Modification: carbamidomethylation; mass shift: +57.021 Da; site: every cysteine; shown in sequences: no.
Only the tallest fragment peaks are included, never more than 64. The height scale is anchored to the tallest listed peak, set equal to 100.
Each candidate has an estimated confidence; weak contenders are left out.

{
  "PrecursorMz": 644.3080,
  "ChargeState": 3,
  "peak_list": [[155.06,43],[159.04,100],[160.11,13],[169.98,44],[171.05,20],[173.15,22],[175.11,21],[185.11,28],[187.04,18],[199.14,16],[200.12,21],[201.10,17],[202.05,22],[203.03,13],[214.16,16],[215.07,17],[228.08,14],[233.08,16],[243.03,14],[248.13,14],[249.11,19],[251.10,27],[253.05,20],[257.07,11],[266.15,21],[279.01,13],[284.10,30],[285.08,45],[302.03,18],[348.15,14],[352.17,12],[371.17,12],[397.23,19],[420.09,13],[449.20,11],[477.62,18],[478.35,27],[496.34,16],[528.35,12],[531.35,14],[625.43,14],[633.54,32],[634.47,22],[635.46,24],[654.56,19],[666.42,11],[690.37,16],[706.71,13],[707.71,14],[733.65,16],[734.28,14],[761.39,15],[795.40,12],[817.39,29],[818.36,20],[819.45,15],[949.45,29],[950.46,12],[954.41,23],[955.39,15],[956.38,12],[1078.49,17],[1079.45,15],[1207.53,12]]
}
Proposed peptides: {"WDYSATEEGMK(+8)EVLEK(+8)": "near certain"}
Formula: C72[13C]12H127N15[15N]4O30S; Calculated mass: 1929.9001 Da; Error: +1.1 ppm; Explained intensity: 34%; Backbone bonds with an ion: 12 of 15; Organism: Homo sapiens; Measured neutral mass: 1929.902 Da
Labelled peaks:
- y(1), 155.06
- imm W, 159.04
- y(3)++, 199.14
- y(2)-H2O, 266.15
- y(2), 284.10
- b(2), 302.03
- y(3), 397.23
- y(4)-H2O, 478.35
- y(4), 496.34
- y(5), 625.43
- y(12)++, 690.37
- y(13)++, 734.28
- y(6), 761.39
- y(8), 949.45
- y(8) 13C, 950.46
- y(9), 1078.49
- y(9) 13C, 1079.45
- y(10), 1207.53

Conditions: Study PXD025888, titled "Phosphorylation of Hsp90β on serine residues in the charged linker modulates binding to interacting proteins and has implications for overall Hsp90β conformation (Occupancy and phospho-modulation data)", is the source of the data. The sample was sourced from Homo sapiens. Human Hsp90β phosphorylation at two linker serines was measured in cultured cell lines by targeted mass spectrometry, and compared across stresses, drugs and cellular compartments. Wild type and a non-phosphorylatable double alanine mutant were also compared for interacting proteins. Instrument | Orbitrap Fusion. Fragment tolerance: 0.5 m/z.